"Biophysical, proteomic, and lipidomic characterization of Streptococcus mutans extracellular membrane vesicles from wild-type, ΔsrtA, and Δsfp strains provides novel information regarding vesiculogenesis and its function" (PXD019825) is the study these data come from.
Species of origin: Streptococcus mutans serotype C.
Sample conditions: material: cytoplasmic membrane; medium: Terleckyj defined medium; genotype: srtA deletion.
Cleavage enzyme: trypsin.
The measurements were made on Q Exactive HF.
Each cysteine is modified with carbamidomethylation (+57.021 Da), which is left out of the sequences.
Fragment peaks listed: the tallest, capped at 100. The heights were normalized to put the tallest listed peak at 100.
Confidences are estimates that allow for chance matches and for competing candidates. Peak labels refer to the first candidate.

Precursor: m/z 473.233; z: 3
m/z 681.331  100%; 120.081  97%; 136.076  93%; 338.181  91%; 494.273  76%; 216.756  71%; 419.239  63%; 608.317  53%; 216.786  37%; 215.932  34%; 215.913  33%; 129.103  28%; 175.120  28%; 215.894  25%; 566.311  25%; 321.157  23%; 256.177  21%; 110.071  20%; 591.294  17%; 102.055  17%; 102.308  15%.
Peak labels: 681.331 [b_5+]; 120.081 [b_2-NH3++]; 136.076 [Imm-Y]; 338.181 [y_2+]; 494.273 [y_4+]; 419.239 [b_3+]; 608.317 [y_5+]; 175.120 [y_1+]; 566.311 [b_4+]; 321.157 [y_2-NH3+]; 256.177 [b_2+]; 591.294 [y_5-NH3+]; 102.055 [Imm-E]
Candidates:
  RVYFDENGVYR (prob. 99%)
Mods: none | Formula: C64H92N18O19 | Explained intensity: 73% | Backbone bonds with an ion: 8 of 10 | Protein's organism: Streptococcus mutans | Measured neutral mass: 1416.677 Da